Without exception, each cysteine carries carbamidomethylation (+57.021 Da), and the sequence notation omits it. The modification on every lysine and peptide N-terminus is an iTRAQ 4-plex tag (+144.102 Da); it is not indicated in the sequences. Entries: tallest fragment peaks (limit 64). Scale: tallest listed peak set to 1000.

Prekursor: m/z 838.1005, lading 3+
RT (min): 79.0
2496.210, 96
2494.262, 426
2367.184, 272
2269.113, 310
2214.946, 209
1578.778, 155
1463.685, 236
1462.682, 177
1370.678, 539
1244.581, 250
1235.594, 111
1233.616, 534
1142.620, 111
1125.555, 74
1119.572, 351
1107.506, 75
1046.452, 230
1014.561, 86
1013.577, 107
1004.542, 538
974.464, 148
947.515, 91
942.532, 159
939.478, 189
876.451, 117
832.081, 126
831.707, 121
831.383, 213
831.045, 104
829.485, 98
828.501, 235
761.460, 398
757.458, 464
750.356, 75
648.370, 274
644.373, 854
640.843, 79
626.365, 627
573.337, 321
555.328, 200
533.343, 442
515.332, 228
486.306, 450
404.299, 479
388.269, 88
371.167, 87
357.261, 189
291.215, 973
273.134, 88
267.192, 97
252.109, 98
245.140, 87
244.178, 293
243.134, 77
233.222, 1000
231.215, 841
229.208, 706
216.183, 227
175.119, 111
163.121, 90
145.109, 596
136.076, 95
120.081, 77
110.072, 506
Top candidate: VLESAIANAEHNN[+0.9840]GADIDELK (firm)
PTMs: deamidation on N13
Elemental formula: C101[13C]6H174N28[15N]2O39
Calculated monoisotopic mass: 2511.2696 Da
Mass error: +4.0 ppm
Share of listed intensity explained: 61%
Bonds covered: 19 of 20
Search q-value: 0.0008
From protein: Large ribosomal subunit protein uL22 (rplV, Q5F5T2)
Position in protein: 50-70
Species: Neisseria gonorrhoeae
Measured neutral mass: 2511.280 Da
Annotation: 291.215 [y1]; 644.373 [b5]; 626.365 [b5-H2O]; 145.109 [cleaved tag]; 1370.678 [y11]; 1004.542 [y8]; 1233.616 [y10]; 110.072 [Imm-H]; 404.299 [y2]; 757.458 [b6]; 486.306 [b3]; 533.343 [y3]; 761.460 [y5]; 1119.572 [y9]; 573.337 [b4]; 2269.113 [y20]; 244.178 [b1]; 648.370 [y4]; 828.501 [b7]; 515.332 [y3-H2O]; 216.183 [a1]; 555.328 [b4-H2O]; 357.261 [b2]; 942.532 [b8]; 1142.620 [b10]; 1013.577 [b9]; 252.109 [internal HN]; 947.515 [y7]; 243.134 [internal LE]; 750.356 [y12^2]

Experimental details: Organism of origin: Neisseria gonorrhoeae. The proteins had been digested by trypsin. Recorded on Q Exactive.